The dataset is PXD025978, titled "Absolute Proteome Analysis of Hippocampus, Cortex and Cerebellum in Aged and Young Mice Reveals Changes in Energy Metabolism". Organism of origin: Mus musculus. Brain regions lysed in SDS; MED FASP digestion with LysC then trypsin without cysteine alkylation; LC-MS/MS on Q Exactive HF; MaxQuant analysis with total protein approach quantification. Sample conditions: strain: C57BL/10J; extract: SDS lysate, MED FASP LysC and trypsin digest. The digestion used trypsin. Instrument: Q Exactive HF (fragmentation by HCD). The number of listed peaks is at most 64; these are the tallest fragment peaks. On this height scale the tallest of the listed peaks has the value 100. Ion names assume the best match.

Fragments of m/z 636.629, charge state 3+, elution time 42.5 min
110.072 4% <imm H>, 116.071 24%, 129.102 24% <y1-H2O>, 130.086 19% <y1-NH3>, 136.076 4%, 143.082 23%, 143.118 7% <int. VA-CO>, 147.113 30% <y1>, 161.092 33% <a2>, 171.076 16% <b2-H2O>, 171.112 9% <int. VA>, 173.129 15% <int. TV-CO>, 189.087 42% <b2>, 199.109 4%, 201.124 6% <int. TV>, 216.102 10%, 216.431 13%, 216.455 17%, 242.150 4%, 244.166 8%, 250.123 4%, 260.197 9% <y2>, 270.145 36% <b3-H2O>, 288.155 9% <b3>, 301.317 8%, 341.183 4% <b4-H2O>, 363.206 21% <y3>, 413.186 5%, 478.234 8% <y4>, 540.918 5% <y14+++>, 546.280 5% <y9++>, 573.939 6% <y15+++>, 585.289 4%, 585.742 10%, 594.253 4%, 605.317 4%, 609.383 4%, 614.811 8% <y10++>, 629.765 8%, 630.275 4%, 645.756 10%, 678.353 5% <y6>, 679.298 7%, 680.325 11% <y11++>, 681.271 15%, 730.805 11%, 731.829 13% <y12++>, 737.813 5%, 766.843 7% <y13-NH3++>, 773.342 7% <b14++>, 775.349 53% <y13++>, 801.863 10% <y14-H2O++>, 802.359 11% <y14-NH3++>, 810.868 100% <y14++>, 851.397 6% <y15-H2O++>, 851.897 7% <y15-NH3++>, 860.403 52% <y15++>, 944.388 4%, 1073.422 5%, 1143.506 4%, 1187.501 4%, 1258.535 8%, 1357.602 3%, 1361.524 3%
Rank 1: STVASCMHRQETVDCLK
Confidence in the match: secure
Theoretical neutral mass: 1906.8699 Da
Share of listed intensity explained: 71%
Bond coverage: 12 of 16
Protein's organism: Mus musculus
Residues whose order the peaks leave open: S1-T2, R9-E11, T12-V13